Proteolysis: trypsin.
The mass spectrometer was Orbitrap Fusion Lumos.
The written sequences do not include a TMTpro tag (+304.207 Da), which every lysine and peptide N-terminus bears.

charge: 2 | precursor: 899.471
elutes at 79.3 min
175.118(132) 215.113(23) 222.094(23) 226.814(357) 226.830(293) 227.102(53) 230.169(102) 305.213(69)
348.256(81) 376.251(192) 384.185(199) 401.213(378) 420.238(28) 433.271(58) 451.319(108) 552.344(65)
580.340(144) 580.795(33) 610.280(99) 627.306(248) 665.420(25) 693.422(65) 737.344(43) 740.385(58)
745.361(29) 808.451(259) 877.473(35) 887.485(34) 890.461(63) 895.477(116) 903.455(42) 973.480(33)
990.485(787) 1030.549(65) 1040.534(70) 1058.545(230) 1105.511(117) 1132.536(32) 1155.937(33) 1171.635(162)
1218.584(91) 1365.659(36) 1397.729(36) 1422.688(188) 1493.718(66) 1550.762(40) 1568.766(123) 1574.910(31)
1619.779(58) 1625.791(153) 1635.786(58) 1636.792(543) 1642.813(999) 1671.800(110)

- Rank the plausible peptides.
  AGFLDSYIPEPER (prob. 99%)

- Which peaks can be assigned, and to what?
  - 175.118: y1
- 227.102: int(PE)
- 305.213: cleaved tag
- 348.256: a1
- 376.251: b1
- 384.185: y3-17
- 401.213: y3
- 433.271: b2
- 552.344: a3
- 580.340: b3
- 610.280: y5-17
- 627.306: y5
- 693.422: b4
- 740.385: y6
- 808.451: b5
- 877.473: b6-18
- 890.461: precursor-18^2
- 895.477: b6
- 903.455: y7
- 990.485: y8
- 1030.549: a7
- 1040.534: b7-18
- 1058.545: b7
- 1105.511: y9
- 1171.635: b8
- 1218.584: y10
- 1365.659: y11
- 1397.729: b10
- 1422.688: y12